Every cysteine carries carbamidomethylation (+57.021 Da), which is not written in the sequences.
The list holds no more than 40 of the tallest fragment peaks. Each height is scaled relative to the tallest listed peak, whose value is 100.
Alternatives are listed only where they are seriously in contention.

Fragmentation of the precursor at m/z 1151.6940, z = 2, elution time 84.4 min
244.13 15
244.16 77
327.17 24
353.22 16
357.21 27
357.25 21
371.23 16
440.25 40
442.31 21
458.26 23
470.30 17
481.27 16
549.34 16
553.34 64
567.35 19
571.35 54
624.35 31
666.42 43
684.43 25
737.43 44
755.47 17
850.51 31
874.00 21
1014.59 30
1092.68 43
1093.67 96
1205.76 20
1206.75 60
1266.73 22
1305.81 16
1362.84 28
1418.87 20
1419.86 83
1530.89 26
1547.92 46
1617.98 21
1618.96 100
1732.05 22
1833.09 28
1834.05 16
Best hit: LLSGVTIAQGGVLPN[Deamidated]IQAVLLPK
How sure: 55%
Could also be: LLSGVTIAQGGVLPNIQ[Deamidated]AVLLPK, 35%
The fragments leave the site open.
Precursor neutral mass: 2301.373 Da
Fragment ions, taking the likeliest candidate: y16+ (1618.96); y10+ (1093.67); y14+ (1419.86); y2+ (244.16); b6-H2O+ (553.34); y11+ (1206.75); b6+ (571.35); y15+ (1547.92); b7-H2O+ (666.42); y13+ (1362.84); y18+ (1833.09); int(LSGV) (357.21); y15-NH3+ (1530.89); b7+ (684.43); y17+ (1732.05); y3+ (357.25); a5+ (442.31); b8+ (755.47); b5+ (470.30); b4-H2O+ (353.22); y12+ (1305.81); b4+ (371.23); int(SGV) (244.13)

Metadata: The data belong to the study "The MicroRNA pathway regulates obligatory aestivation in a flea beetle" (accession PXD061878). Taxon: Psylliodes chrysocephalus. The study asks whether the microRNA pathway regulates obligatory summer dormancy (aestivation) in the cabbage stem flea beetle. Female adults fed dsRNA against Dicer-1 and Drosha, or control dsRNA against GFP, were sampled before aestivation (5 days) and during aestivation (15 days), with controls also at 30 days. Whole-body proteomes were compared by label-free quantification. Recorded for this sample: material: whole body, adult females (pool of 4). The proteins were cleaved with trypsin. Precursors were fragmented using HCD; instrument: Q Exactive.